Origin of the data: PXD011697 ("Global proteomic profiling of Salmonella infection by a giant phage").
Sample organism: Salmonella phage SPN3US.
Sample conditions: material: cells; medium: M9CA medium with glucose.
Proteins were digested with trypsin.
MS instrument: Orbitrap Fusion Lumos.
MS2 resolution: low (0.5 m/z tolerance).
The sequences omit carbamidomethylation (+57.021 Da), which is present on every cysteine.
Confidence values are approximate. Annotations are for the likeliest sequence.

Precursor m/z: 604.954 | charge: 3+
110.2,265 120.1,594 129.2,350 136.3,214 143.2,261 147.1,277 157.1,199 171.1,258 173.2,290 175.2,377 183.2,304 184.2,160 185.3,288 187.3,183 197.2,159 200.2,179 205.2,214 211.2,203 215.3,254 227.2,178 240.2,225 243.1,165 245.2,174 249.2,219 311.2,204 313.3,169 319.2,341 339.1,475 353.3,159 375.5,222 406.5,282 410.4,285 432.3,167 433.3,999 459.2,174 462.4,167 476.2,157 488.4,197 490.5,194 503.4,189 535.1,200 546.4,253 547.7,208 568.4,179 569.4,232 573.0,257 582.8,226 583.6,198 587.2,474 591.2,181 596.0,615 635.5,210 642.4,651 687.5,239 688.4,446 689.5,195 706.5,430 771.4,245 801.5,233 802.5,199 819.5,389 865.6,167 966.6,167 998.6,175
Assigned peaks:
m/z 175.2: y1 +R
m/z 319.2: y3 +SG
m/z 433.3: y4 +N
m/z 546.4: y5 +I
m/z 865.6: y8 +DM[Oxidation]G
m/z 490.5: b4
m/z 706.5: b6 +DT
m/z 819.5: b7 +I
m/z 410.4: b7^2
m/z 157.1: y1-18
m/z 688.4: b6-18
m/z 801.5: b7-18
m/z 689.5: b6-18 isotope
Suggested sequence: KTM[Oxidation]IDTIEDM[Oxidation]GINSGR
Certainty: 0.99
Mods: oxidation on M3 and oxidation on M10; Formula: C72H125N21O29S2; Theoretical neutral mass: 1811.8393 Da; Share of listed intensity explained: 26%; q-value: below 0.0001; Precursor neutral mass: 1811.840 Da